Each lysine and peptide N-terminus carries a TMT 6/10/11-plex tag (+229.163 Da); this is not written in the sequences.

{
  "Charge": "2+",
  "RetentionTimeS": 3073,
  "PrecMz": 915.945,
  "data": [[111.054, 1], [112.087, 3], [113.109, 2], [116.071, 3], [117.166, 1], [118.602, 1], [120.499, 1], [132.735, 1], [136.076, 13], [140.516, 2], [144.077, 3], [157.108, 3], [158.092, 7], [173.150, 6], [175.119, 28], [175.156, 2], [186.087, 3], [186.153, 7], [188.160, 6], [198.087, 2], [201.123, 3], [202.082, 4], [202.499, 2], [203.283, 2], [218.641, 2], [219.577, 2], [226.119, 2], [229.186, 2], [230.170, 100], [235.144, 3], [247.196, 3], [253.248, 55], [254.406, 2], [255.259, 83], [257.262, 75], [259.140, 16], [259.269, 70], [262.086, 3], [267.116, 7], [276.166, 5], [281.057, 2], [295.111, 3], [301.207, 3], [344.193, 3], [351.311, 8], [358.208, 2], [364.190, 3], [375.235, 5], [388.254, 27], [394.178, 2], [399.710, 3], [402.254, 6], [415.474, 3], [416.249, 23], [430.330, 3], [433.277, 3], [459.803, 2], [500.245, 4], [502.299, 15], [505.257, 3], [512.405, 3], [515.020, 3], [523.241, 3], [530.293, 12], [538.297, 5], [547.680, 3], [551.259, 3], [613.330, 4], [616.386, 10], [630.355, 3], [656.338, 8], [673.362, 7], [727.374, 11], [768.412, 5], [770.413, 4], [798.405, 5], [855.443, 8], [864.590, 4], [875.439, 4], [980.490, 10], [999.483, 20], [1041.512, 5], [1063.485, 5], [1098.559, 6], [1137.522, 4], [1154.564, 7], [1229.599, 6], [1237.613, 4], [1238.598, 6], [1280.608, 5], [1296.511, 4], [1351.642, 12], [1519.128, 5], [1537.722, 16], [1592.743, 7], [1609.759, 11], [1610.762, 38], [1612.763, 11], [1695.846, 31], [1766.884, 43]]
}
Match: WNM[+15.9949]NANSVMYVTR [confident, 99%]
Molecular formula: C76[13C]4H124N21[15N]O23S2
Protein match: Cupin type-1 domain-containing protein (KIW84_032049, A0A9D4XTC5)
Protein's organism: Pisum sativum
Observed mass: 1829.875 Da
Specificity: one end was not made by the enzyme
Interpreted peaks: tag ion 230.170, y1 175.119, a1 388.254, b1 416.249, b7-CH4SO 999.483, y2-NH3 259.140, b11-H2O 1537.722, a2 502.299, imm Y 136.076, y12-CH4SO 1351.642, b2 530.293, b4-CH4SO 727.374, y7 855.443, y1-NH3 158.092, y10 1154.564, b8-CH4SO 1098.559, b9-CH4SO 1229.599, y2 276.166, b5-CH4SO 798.405, y6 768.412, y4 538.297, b7 1063.485, y3 375.235, b3-CH4SO 613.330, imm R-NH3 112.087, y1-H2O 157.108, y3-NH3 358.208

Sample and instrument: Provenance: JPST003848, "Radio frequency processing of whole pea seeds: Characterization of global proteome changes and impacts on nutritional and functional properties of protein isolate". Derived from Lathyrus oleraceus subsp. oleraceus. Sample conditions: material: seed protein isolate. Protease: trypsin. MS/MS acquired on Q Exactive.